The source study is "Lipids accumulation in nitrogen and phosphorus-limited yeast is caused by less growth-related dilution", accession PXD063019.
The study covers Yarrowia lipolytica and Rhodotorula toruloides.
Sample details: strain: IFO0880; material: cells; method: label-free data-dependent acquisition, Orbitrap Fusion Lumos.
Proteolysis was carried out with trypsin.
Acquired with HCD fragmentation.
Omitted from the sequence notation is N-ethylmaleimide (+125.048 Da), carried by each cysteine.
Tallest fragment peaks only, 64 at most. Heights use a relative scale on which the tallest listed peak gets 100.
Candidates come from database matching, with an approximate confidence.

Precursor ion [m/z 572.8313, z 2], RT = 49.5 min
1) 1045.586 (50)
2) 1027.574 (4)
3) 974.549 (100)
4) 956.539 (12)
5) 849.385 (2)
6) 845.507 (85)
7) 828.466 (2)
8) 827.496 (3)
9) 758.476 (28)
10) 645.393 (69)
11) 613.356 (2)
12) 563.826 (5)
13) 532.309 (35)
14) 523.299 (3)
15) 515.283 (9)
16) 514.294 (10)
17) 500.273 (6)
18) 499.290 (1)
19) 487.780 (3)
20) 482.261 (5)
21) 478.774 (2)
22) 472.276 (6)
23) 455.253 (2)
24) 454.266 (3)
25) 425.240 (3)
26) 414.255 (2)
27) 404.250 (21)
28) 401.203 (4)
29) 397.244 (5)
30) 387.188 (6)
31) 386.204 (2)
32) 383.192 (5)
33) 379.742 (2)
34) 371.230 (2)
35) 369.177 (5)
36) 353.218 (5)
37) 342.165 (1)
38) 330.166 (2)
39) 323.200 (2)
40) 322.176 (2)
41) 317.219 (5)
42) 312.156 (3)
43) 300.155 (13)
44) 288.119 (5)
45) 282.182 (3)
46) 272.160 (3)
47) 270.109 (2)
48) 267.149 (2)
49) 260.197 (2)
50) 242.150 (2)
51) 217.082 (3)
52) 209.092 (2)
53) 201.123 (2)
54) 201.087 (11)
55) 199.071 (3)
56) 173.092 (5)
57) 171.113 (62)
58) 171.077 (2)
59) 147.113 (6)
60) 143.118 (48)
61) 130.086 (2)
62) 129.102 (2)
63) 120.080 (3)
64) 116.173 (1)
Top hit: VAESLIQSGLK
Match confidence: secure
Next best: none
Formula: C50H89N13O17
Theoretical neutral mass: 1143.6499 Da
Explained intensity: 94%
Backbone bonds with an ion: 10 of 10
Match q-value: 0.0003
Source protein: Eukaryotic translation initiation factor 3 subunit A (TIF32, A0A511K8Y7)
Taxon: Rhodotorula toruloides
Neutral mass: 1143.648 Da
Ion assignments:
129.102 y1-H2O
130.086 y1-NH3
143.118 a2
147.113 y1
171.113 b2
173.092 AE-CO internal
199.071 ES-H2O internal
201.087 AE internal
201.123 SL internal
217.082 ES internal
242.150 IQ internal
260.197 y2
270.109 AES-H2O internal
272.160 a3
288.119 AES internal
300.155 b3
312.156 ESL-H2O internal
317.219 y3
323.200 y6++
330.166 ESL internal
369.177 b4-H2O
371.230 y7-NH3++
379.742 y7++
386.204 IQSG internal
387.188 b4
401.203 AESL internal
404.250 y4
414.255 y8-H2O++
472.276 a5
478.774 y9-H2O++
482.261 b5-H2O
487.780 y9++
500.273 b5
514.294 y5-H2O
515.283 y5-NH3
523.299 y10++
532.309 y5
563.826 p-H2O++
613.356 b6
645.393 y6
758.476 y7
827.496 y8-H2O
845.507 y8
956.539 y9-H2O
974.549 y9
1027.574 y10-H2O
1045.586 y10